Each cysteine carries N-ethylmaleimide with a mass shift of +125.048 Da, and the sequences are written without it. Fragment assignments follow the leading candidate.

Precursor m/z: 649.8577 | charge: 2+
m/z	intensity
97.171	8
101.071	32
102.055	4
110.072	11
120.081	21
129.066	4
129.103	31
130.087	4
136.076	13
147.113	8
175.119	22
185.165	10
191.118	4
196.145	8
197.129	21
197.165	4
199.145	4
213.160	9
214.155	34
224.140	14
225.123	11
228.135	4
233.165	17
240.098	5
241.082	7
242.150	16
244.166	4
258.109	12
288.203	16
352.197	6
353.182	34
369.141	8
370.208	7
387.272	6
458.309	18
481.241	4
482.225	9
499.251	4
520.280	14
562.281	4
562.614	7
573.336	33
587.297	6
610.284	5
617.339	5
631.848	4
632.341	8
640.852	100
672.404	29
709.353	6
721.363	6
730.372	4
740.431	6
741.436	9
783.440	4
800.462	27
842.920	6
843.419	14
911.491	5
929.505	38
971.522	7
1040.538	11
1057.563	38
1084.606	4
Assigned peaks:
parent-H2O²⁺ 640.85
y9 1057.56
y8 929.51
a2 214.16
b3-NH3 353.18
y5 573.34
a1 101.07
y6 672.40
y7 800.46
y1 175.12
y4 458.31
y2 288.20
b2 242.15
y9-H2O²⁺ 520.28
b2-H2O 224.14
internal-QE 258.11
b2-NH3 225.12
y9-NH3 1040.54
internal-VL-CO 185.17
b4-NH3 482.23
internal-VL 213.16
b3 370.21
b3-H2O 352.20
y3 387.27
b6-NH3 709.35
internal-QE-H2O 240.10
b5-NH3 610.28
y8-H2O 911.49
internal-QV 228.14
imm. E 102.06
y7-NH3 783.44
b4-H2O 481.24
b4 499.25
Suggested sequence: QLQEQVDAVLR, near certain
PTMs: none; Molecular formula: C55H95N17O19; Matched intensity: 69%; Bonds covered: 9 of 10; Observed mass: 1297.701 Da

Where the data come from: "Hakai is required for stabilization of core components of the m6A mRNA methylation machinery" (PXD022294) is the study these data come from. In terms of species, the sample is from Drosophila melanogaster. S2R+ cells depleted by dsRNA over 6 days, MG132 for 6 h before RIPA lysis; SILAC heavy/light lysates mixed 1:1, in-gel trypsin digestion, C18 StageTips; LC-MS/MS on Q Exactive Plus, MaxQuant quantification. Experimental condition: strain: S2R+; material: cells; genotype: control knockdown (lacZ dsRNA). The digest was prepared with trypsin. MS instrument: Q Exactive Plus | fragmentation: HCD.